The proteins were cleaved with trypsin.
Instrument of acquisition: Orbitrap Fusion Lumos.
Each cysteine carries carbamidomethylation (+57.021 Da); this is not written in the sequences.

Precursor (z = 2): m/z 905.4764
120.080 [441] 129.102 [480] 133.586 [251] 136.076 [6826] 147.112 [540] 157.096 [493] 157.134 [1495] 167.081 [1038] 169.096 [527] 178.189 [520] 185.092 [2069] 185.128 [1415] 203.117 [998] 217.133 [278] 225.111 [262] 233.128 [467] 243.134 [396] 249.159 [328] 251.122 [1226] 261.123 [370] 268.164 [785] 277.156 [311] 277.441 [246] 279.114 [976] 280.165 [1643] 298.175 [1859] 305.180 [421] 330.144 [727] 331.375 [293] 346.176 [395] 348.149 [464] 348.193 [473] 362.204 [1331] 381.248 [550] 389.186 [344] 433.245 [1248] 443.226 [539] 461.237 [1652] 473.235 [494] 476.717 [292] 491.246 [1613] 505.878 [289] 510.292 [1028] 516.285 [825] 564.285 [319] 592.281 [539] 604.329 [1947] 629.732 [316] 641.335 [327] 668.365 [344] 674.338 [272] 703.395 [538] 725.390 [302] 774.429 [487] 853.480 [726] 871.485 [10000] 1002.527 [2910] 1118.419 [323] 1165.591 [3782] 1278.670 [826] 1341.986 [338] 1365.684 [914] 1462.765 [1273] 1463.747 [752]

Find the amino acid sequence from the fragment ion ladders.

With a charge of 2+, the precursor at m/z 905.4764 amounts to 1808.938 Da as a neutral molecule.

y series from the C-terminal end, starting value H2O + H+ (19.018):
y1 147.112: +128.094 = K
y3 305.180: +158.068 = a gap, perhaps A + S, or G + T
y4 362.204: +57.024 = G
y5 491.246: +129.042 = E
y6 604.329: +113.083 = L/I
y7 703.395: +99.066 = V
y8 774.429: +71.034 = A
y9 871.485: +97.056 = P
y10 1002.527: +131.042 = M
y11 1165.591: +163.064 = Y
y12 1278.670: +113.079 = L/I
y13 1365.684: +87.014 = S
Remaining mass between the last y ion and MH+: 444.26 = an open gap

From a start of one proton (1.007), the b ions read from the N-terminal end:
b2 185.128: +184.121 = a gap, perhaps A + L/I
b3 348.193: +163.065 = Y

Given the precursor mass, the b ion at 348.193 and the y ion at 1365.684 break bonds that are 97.08 apart: P

Together the steps give [gap 184.121]YPSLYMPAVLEG[gap 158.068]K, with each open stretch written as its mass. L is written for L/I.

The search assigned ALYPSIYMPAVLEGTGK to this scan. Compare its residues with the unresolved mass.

The gap of 184.121 is AL, calculated 184.121.
The gap of 158.068 is TG, calculated 158.069.
Whole peptide: calculated 1808.938 Da, measured 1808.938.

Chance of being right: 99%
Fragment annotation: {"y1-H2O": 129.102, "immonium Y": 136.076, "y1": 147.112, "internal PS-CO": 157.096, "a2": 157.134, "internal PS-H2O": 167.081, "internal PA": 169.096, "internal PS": 185.092, "b2": 185.128, "internal YP-CO": 233.128, "internal LE": 243.134, "internal YP": 261.123, "internal PAV": 268.164, "internal PSI-H2O": 280.165, "internal PSI": 298.175, "y3": 305.180, "b3": 348.193, "y4": 362.204, "internal PAVL": 381.248, "internal LYPS": 461.237, "y5-H2O": 473.235, "y5": 491.246, "internal PAVLE": 510.292, "internal PSIYM": 592.281, "y6": 604.329, "y7": 703.395, "y8": 774.429, "y9-H2O": 853.480, "y9": 871.485, "y10": 1002.527, "y11": 1165.591, "y12": 1278.670, "y13": 1365.684, "y14": 1462.765}